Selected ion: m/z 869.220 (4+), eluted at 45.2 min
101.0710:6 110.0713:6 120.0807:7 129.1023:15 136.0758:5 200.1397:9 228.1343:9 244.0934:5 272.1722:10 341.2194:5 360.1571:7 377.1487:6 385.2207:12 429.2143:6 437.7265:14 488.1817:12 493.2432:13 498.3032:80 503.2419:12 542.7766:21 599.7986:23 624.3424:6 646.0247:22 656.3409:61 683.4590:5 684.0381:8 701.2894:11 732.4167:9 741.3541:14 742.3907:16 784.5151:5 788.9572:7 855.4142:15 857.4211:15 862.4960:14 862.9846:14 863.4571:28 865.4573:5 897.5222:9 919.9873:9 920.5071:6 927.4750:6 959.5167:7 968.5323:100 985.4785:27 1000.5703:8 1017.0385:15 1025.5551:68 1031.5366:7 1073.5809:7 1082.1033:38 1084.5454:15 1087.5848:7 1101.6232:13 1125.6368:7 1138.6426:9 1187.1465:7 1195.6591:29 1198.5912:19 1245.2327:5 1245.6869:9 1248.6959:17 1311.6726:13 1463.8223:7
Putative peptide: RLDIPM[+15.9949]DQVNLLNPDFLSKFTSETGKILPR
P(correct): 99%
Close rivals: none in contention
Mods: oxidation on M6
Formula: C155H253N41O47S
Theoretical neutral mass: 3472.8388 Da
Organism: Akkermansia muciniphila
Observed mass: 3472.851 Da
Residues whose order the peaks leave open: R1-D3, P5-M6, P14-D15, S18-K19, S22-T24, G25-L28, P29-R30
Peak annotations: 272.17 = y2, 683.46 = y6, 1000.57 = y9, 1101.62 = y10, 1248.70 = y11, 1463.82 = y13, 732.42 = y13²⁺, 788.96 = y14²⁺, 862.50 = y15²⁺, 968.53 = y17²⁺, 646.02 = y17³⁺, 1025.56 = y18²⁺, 684.04 = y18³⁺, 1082.10 = y19²⁺, 1138.64 = y20²⁺, 1195.66 = y21²⁺, 385.22 = b3, 498.30 = b4, 742.39 = b6, 857.42 = b7, 429.21 = b7²⁺, 985.48 = b8, 493.24 = b8²⁺, 1084.55 = b9, 542.78 = b9²⁺, 1198.59 = b10, 599.80 = b10²⁺, 1311.67 = b11, 656.34 = b11²⁺, 959.52 = y17-H2O²⁺, 1017.04 = y18-NH3²⁺, 1073.58 = y19-NH3²⁺, 1187.15 = y21-NH3²⁺, 200.14 = internal QV-CO, 228.13 = internal QV, 244.09 = internal DQ, 341.22 = internal NLL, 360.16 = internal PDF, 488.18 = internal PM[+15.9949]DQ, 701.29 = internal PM[+15.9949]DQVN, 101.07 = imm. Q, 120.08 = imm. F

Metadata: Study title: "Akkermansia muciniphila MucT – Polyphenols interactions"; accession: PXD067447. Sample origin: Akkermansia muciniphila ATCC BAA-835. Sample details: strain: MucT (ATCC BAA-835); material: cells; medium: basal medium; treatment: vehicle control; time: 12 h. Proteins were subjected to digestion with trypsin. The peptide ions were fragmented by HCD; the mass spectrometer was Orbitrap Exploris 480.